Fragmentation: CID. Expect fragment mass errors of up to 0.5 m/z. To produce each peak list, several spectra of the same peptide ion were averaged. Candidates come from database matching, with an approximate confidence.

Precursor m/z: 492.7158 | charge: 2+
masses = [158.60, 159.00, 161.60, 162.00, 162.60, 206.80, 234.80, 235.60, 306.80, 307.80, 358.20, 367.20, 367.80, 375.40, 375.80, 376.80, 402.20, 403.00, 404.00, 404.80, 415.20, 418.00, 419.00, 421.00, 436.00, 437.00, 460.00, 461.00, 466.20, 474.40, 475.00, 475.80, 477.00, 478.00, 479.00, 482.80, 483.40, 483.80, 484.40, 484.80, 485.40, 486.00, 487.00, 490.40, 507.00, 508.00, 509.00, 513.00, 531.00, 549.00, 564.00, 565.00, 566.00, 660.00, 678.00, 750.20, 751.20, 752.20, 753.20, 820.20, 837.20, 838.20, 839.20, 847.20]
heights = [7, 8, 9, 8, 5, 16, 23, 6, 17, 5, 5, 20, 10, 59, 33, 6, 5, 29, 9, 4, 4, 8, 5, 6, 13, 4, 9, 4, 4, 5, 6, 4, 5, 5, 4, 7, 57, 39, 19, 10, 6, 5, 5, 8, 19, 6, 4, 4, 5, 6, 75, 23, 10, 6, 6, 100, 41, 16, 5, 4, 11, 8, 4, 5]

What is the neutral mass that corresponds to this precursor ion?
983.417 Da, where the mass equals 2 times (m/z − 1.00728).

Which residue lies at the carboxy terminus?
K = lysine.

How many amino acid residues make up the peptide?
8 residues long.

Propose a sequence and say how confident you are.
1) FSWGAEC[+57.0215]K | confident, 99%

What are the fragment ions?
159.00 immonium W, 206.80 a2, 234.80 b2, 306.80 y2, 375.40 y6 2+, 403.00 b3-H2O, 404.00 b3-H2O 13C, 418.00 y3-H2O, 421.00 b3, 436.00 y3, 437.00 y3 13C, 460.00 b4-H2O, 478.00 b4, 483.40 precursor-H2O 2+, 507.00 y4, 508.00 y4 13C, 531.00 b5-H2O, 549.00 b5, 564.00 y5, 565.00 y5 13C, 660.00 b6-H2O, 678.00 b6, 750.20 y6, 751.20 y6 13C, 837.20 y7

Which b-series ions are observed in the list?
b2, b3, b4, b5 and b6.

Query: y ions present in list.
y2, y3, y4, y5, y6 and y7.

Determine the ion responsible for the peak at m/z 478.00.
The ion at m/z 478.00 is b4, corresponding to the first 4 residues (FSWG), charge 1+.